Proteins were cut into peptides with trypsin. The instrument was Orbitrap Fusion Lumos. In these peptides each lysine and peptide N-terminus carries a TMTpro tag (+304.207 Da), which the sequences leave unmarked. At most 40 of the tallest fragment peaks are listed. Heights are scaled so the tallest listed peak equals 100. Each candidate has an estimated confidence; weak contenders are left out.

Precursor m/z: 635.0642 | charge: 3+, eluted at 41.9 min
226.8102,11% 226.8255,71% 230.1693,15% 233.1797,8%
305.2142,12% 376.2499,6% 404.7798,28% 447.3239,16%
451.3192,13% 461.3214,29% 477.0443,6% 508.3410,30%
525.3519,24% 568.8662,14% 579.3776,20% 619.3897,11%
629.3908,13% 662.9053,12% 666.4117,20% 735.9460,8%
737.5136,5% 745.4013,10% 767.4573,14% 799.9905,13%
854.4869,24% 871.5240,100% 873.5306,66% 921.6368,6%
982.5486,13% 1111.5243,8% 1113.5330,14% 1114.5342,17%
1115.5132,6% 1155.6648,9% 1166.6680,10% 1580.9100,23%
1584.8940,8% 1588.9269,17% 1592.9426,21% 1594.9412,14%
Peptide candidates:
* KAIQSTSAGK, secure, 99%
Monoisotopic mass: 1902.1720 Da
Share of listed intensity explained: 39%
Source protein: OmpH protein (ompH, Q6MMX8)
Cleavage: one end was not made by the enzyme
Peak identities: 305.21 (cleaved tag), 404.78 (b(2)(2+)), 451.32 (y(1)), 461.32 (b(3)(2+)), 508.34 (y(2)), 525.35 (b(4)(2+)), 568.87 (b(5)(2+)), 579.38 (y(3)), 619.39 (b(6)(2+)), 629.39 (precursor-NH3(3+)), 662.91 (b(7)(2+)), 666.41 (y(4)), 737.51 (b(1)), 767.46 (y(5)), 854.49 (y(6)), 921.64 (b(3)), 982.55 (y(7)), 1166.67 (y(9))